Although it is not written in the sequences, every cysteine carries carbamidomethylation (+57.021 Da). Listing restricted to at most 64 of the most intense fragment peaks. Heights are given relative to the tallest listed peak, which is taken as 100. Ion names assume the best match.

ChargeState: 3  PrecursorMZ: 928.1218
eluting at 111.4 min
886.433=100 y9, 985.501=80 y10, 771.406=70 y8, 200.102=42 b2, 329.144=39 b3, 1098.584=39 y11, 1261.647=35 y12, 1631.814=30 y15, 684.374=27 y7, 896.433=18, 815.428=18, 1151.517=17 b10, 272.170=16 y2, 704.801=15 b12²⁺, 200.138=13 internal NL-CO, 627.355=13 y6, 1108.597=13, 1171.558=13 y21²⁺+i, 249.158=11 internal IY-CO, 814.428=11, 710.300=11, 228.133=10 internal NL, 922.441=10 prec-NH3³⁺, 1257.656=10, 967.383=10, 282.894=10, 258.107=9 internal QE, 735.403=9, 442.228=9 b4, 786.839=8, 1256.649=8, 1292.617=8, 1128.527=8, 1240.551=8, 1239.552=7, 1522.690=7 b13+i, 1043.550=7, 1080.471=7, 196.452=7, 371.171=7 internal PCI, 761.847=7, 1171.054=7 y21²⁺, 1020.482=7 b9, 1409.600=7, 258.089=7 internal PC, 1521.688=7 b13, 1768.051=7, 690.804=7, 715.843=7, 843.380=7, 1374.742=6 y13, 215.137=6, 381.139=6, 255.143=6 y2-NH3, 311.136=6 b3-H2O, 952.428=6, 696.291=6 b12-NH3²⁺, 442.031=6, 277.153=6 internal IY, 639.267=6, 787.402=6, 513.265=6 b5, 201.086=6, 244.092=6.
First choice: AQEIAQQNHMPCIYLVDSGGANLPR, 99%
Chemical formula: C118H188N36O38S2; Precursor mass error: +3.9 ppm; Explained intensity: 72%; Bond coverage: 15 of 24; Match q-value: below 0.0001; Protein: Methylcrotonoyl-CoA carboxylase beta chain, mitochondrial (MCCC2, A0A671XJV2); Stretches of unproven order: A1-Q2, Q6-H9, P11-C12, G20-L23, P24-R25

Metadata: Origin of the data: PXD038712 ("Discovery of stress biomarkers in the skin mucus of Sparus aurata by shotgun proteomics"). The sample was prepared from Sparus aurata. enzyme=trypsin. Instrument: Q Exactive.